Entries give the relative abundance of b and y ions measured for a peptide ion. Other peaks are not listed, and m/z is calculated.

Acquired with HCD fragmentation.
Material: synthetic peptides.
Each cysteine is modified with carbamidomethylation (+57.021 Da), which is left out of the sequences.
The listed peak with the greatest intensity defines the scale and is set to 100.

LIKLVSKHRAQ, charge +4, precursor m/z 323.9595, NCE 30
147.076 | 9% (y1)
218.114 | 5% (y2)
227.175 | 3% (b2)
256.140 | 23% (y4++)
320.188 | 12% (y5++)
355.270 | 5% (b3)
356.221 | 9% (y9+++)
363.704 | 60% (y6++)
374.215 | 29% (y3)
393.916 | 5% (y10+++)
413.238 | 47% (y7++)
469.780 | 82% (y8++)
511.274 | 100% (y4)
533.828 | 79% (y9++)
639.369 | 20% (y5)
726.401 | 88% (y6)
825.469 | 32% (y7)
938.553 | 15% (y8)

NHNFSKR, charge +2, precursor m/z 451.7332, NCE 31
175.119 | 34% (y1)
252.109 | 59% (b2)
303.214 | 3% (y2)
366.152 | 7% (b3)
390.246 | 11% (y3)
394.712 | 49% (y6++)
513.220 | 2% (b4)
537.314 | 38% (y4)
600.253 | 1% (b5)
651.357 | 100% (y5)
728.347 | 2% (b6)
788.416 | 3% (y6)

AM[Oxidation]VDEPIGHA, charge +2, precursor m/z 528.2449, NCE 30
219.080 | 100% (b2)
227.114 | 15% (y2)
284.135 | 29% (y3)
318.148 | 11% (b3)
397.219 | 4% (y4)
433.175 | 8% (b4)
492.726 | 15% (y9++)
494.272 | 50% (y5)
562.218 | 6% (b5)
623.315 | 17% (y6)
738.342 | 60% (y7)
837.410 | 96% (y8)